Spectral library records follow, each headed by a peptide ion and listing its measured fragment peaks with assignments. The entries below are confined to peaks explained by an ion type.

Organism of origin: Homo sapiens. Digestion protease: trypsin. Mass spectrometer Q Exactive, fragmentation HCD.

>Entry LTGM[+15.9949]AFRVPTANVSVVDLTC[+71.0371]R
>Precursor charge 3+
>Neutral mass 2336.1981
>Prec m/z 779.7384
moz:120.08; abundance:60; assignment:F immonium
moz:158.09; abundance:11; assignment:y1-NH3
moz:159.11; abundance:34; assignment:int. VS-CO
moz:169.10; abundance:10; assignment:int. VS-H2O
moz:171.11; abundance:10; assignment:int. PT-CO
moz:175.12; abundance:45; assignment:y1
moz:181.10; abundance:11; assignment:int. PT-H2O
moz:187.11; abundance:16; assignment:int. VS
moz:187.14; abundance:21; assignment:a2
moz:197.13; abundance:17; assignment:b2-H2O
moz:199.11; abundance:11; assignment:int. PT
moz:201.12; abundance:23; assignment:int. DL-CO
moz:215.14; abundance:19; assignment:b2
moz:229.12; abundance:8; assignment:int. DL
moz:244.17; abundance:11; assignment:a3
moz:254.15; abundance:11; assignment:b3-H2O
moz:332.14; abundance:10; assignment:y2-NH3
moz:349.16; abundance:10; assignment:y2
moz:384.19; abundance:18; assignment:int. PTAN
moz:450.21; abundance:18; assignment:y3
moz:483.25; abundance:9; assignment:int. PTANV
moz:563.30; abundance:100; assignment:y4
moz:678.33; abundance:58; assignment:y5
moz:777.39; abundance:70; assignment:y6
moz:793.40; abundance:11; assignment:b7
moz:876.46; abundance:33; assignment:y7
moz:892.47; abundance:20; assignment:b8
moz:963.50; abundance:77; assignment:y8
ID confidence: 90%

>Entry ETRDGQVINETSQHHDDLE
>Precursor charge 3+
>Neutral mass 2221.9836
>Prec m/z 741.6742
moz:110.07; abundance:21; assignment:H immonium
moz:130.05; abundance:7; assignment:y1-H2O
moz:148.06; abundance:22; assignment:y1
moz:216.10; abundance:10; assignment:int. SQ
moz:226.08; abundance:12; assignment:int. NE-H2O
moz:228.14; abundance:13; assignment:int. QV
moz:244.09; abundance:15; assignment:int. NE
moz:253.09; abundance:10; assignment:int. HD
moz:261.14; abundance:10; assignment:y2
moz:275.13; abundance:11; assignment:int. HH
moz:335.15; abundance:6; assignment:b6-H2O^2
moz:368.12; abundance:16; assignment:int. HDD
moz:373.18; abundance:6; assignment:int. TRD
moz:384.69; abundance:10; assignment:b7-H2O^2
moz:385.18; abundance:7; assignment:b7-NH3^2
moz:387.20; abundance:7; assignment:b3
moz:484.21; abundance:6; assignment:b4-H2O
moz:502.23; abundance:17; assignment:b4
moz:505.18; abundance:16; assignment:int. HHDD
moz:541.24; abundance:9; assignment:y9^2
moz:559.25; abundance:8; assignment:b5
moz:628.26; abundance:15; assignment:y5
moz:669.30; abundance:24; assignment:b6-H2O
moz:687.31; abundance:65; assignment:b6
moz:758.38; abundance:42; assignment:a7
moz:765.32; abundance:11; assignment:y6
moz:768.36; abundance:14; assignment:b7-H2O
moz:786.38; abundance:100; assignment:b7
moz:871.47; abundance:16; assignment:a8
moz:881.44; abundance:7; assignment:b8-H2O
moz:899.45; abundance:22; assignment:b8
moz:980.41; abundance:8; assignment:y8
moz:1013.50; abundance:9; assignment:b9
moz:1064.41; abundance:12; assignment:y9-NH3
moz:1081.47; abundance:10; assignment:y9
moz:1142.53; abundance:7; assignment:b10
ID confidence: 90%

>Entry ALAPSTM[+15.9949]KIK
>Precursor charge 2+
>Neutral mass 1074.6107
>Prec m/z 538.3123
moz:129.10; abundance:40; assignment:y1-H2O
moz:130.09; abundance:14; assignment:y1-NH3
moz:147.11; abundance:19; assignment:y1
moz:157.13; abundance:100; assignment:a2
moz:185.13; abundance:96; assignment:b2
moz:256.17; abundance:7; assignment:b3
moz:378.74; abundance:10; assignment:y7-CH4SO^2
moz:401.73; abundance:5; assignment:y7-H2O^2
moz:410.74; abundance:24; assignment:y7^2
moz:446.25; abundance:5; assignment:y8^2
moz:561.27; abundance:4; assignment:int. PSTM[+15.9949]K
moz:572.38; abundance:4; assignment:y5-CH4SO
moz:636.38; abundance:5; assignment:y5
moz:659.41; abundance:10; assignment:y6-CH4SO
moz:723.41; abundance:7; assignment:y6
moz:756.46; abundance:18; assignment:y7-CH4SO
moz:820.46; abundance:14; assignment:y7
moz:827.50; abundance:5; assignment:y8-CH4SO
moz:891.49; abundance:4; assignment:y8
ID confidence: 99%